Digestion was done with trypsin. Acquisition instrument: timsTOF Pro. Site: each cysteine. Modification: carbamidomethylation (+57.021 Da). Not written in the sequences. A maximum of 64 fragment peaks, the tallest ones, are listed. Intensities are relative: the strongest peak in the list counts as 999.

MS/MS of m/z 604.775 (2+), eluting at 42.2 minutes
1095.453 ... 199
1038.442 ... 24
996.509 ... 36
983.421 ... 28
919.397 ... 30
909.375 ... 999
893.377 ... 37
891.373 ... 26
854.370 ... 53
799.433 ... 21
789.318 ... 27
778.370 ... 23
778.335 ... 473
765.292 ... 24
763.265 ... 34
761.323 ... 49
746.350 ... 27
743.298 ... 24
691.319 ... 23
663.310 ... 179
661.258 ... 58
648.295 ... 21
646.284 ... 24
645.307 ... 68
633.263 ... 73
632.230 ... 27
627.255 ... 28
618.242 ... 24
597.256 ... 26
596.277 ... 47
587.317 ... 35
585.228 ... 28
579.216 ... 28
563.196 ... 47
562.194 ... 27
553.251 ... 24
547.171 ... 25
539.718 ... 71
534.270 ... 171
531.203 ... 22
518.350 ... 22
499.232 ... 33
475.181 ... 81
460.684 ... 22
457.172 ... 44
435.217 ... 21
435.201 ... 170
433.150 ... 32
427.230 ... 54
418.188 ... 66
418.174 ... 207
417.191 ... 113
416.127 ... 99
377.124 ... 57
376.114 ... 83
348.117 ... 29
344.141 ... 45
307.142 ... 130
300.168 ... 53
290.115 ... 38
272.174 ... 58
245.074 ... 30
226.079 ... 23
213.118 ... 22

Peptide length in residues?
9 residues.

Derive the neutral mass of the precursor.
The calculation (m/z − 1.00728) × 2 returns 1207.535 Da.

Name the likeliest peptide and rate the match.
IWMDEVQCK (high, 99%)

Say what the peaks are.
307.142 y2, 435.201 y3, 534.270 y4, 663.310 y5, 778.335 y6, 909.375 y7, 1095.453 y8, 300.168 b2, 290.115 y2-NH3, 417.191 y3-H2O, 418.174 y3-NH3, 646.284 y5-NH3, 891.373 y7-H2O, 539.718 y8-NH3++, 272.174 a2, 245.074 internal DE, 344.141 internal DEV, 376.114 internal MDE, 433.150 internal WMD, 475.181 internal MDEV, 562.194 internal WMDE

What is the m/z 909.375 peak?
The peak at m/z 909.375 comes from y7, that is, the last 7 residues (MDEVQCK), charge 1+.

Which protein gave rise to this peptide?
SRCR domain-containing protein (A0A8C1LQX4, Cyprinus carpio), residues 85 to 93.

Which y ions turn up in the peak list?
y2, y3, y4, y5, y6, y7 and y8.

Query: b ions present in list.
b2.